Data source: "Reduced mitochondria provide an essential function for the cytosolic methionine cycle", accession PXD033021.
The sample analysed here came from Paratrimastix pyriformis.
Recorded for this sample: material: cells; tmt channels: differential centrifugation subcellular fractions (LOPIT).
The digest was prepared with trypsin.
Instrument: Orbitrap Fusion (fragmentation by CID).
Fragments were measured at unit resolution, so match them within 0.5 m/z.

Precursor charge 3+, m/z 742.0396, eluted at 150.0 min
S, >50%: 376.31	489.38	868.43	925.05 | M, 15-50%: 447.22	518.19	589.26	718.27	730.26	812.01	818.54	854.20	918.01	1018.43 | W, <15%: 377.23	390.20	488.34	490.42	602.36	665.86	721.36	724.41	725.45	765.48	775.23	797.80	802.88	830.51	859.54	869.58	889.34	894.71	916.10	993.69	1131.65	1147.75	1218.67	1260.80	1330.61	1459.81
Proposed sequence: (ac)-M(ox)EAGAAEGDNQVVEYLLK(tmt)
ID confidence: near certain
Could also be: n/a
Modifications: acetylation on the N-terminus, oxidation on M1 and a TMT 6/10/11-plex tag on K18 | Monoisotopic mass: 2223.0932 Da | Matched intensity: 92% | Bonds covered: 13 of 17 | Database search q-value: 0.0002 | Source protein: Ras-related protein Rab (PAPYR_3083, A0ABQ8UNR5) | Species: Paratrimastix pyriformis | Order not shown by the fragments: E2-A3, D9-V12
Identified fragments: 376.31 = y1+, 377.23 = y1+ 13C, 390.20 = b3+, 447.22 = b4+, 489.38 = y2+, 490.42 = y2+ 13C, 518.19 = b5+, 589.26 = b6+, 602.36 = y3+, 665.86 = b13++, 718.27 = b7+, 721.36 = b14-H2O++, 725.45 = y10++, 730.26 = b14++, 765.48 = y4+, 775.23 = b8+, 802.88 = b15-H2O++, 812.01 = b15++, 818.54 = y12++, 854.20 = y13++, 859.54 = b16-H2O++, 868.43 = b16++, 889.34 = y14++, 894.71 = y5+, 916.10 = b17-H2O++, 918.01 = y15++, 925.05 = b17++, 993.69 = y6+, 1018.43 = y17++, 1330.61 = b13+, 1459.81 = b14+